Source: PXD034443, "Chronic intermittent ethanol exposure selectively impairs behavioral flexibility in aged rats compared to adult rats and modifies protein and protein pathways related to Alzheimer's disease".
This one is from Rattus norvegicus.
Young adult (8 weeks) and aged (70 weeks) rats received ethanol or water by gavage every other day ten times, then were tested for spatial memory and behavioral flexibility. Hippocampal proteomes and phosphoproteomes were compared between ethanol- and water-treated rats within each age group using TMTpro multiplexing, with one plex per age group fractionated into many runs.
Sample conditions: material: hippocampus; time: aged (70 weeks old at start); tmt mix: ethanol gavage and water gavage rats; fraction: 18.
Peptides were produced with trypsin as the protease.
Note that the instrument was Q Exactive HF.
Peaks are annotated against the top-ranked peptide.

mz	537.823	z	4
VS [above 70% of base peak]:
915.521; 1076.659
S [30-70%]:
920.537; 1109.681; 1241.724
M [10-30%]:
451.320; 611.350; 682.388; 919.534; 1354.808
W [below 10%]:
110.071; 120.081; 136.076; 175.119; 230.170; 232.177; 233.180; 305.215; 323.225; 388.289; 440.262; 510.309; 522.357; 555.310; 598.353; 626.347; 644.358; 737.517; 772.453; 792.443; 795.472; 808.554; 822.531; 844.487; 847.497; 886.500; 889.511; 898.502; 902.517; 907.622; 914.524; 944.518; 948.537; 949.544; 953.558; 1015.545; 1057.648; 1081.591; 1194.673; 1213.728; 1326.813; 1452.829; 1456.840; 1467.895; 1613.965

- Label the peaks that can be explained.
    305.215 whole tag
  451.320 y(1)
  611.350 y(2)
  682.388 y(3)
  737.517 b(1)
  795.472 y(4)
  808.554 b(2)
  907.622 b(3)
  1109.681 b(5)

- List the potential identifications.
  [TMTpro]-K[TMTpro]AVSDMLIAC[Carbamidomethyl]K[TMTpro]
Estimated probability: 99%

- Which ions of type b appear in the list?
  b1, b2, b3 and b5.

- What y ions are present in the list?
  y1, y2, y3 and y4.

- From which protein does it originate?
  Talin 2 (Tln2, D3ZA84), residues 2213 to 2223 (other genes whose proteins hold it: 1).

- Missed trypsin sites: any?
  1, C-terminal to K1.